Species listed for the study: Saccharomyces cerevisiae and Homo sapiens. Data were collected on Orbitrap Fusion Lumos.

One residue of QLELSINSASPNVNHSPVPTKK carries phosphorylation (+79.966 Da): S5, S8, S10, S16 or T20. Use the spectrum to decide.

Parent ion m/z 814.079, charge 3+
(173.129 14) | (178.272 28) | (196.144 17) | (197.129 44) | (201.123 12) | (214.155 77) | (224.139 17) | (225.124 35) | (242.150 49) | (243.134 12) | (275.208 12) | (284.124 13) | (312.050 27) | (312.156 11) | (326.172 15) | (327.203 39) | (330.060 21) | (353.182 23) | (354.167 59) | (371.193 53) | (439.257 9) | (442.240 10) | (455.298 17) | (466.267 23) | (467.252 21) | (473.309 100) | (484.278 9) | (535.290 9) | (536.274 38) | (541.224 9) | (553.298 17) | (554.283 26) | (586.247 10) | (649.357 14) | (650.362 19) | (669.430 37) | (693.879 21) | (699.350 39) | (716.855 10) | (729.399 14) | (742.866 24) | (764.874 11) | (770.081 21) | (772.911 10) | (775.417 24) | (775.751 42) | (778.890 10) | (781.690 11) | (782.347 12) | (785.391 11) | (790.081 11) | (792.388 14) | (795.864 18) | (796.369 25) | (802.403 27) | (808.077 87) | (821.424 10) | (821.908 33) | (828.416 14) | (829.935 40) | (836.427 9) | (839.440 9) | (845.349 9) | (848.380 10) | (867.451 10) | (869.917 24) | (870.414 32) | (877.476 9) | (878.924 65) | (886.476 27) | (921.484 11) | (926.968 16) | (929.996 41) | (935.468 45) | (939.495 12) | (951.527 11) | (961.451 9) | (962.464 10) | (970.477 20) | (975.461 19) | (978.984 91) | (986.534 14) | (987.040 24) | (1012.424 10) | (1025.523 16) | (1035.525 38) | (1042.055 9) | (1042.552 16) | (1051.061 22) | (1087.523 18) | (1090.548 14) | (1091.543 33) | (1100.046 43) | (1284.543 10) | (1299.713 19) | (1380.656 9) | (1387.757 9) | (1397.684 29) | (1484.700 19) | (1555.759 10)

S16 is the site: QLELSINSASPNVNHS(+79.97)PVPTKK. S16 fits y4 at 473.309 and y6 at 669.430; the alternative, T20, fails to. Ion evidence (y12^2 at 699.350, y9 at 1087.523 and y12 at 1397.684) fits S16, not S10. ion(s): y12^2 at 699.350, y13^2 at 742.866 and y12 at 1397.684 | fits: S16 | does not fit: S8.

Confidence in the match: almost certain
Fragment annotation:
275.208,y2
473.309,y4
669.430,y6
836.427,y7
1087.523,y9
1397.684,y12
699.350,y12^2
742.866,y13^2
1555.759,y14
821.908,y15^2
878.924,y16^2
935.468,y17^2
978.984,y18^2
1035.525,y19^2
1100.046,y20^2
242.150,b2
371.193,b3
484.278,b4
455.298,y4-18
1299.713,y12-98
1380.656,y12-17
650.362,y12-98^2
693.879,y13-98^2
729.399,y14-98^2
772.911,y15-98^2
829.935,y16-98^2
869.917,y16-18^2
870.414,y16-17^2
886.476,y17-98^2
929.996,y18-98^2
970.477,y18-17^2
986.534,y19-98^2
1051.061,y20-98^2
1091.543,y20-17^2
224.139,b2-18
225.124,b2-17
353.182,b3-18
354.167,b3-17
466.267,b4-18
467.252,b4-17
553.298,b5-18
554.283,b5-17
867.451,b8-18
1025.523,b10-18
975.461,b18-18^2
214.155,a2
808.077,p-18^3
173.129,internal-LS-28
197.129,internal-PV
201.123,internal-LS
243.134,internal-LE
327.203,internal-PTK
987.040,y19-98^2 M+1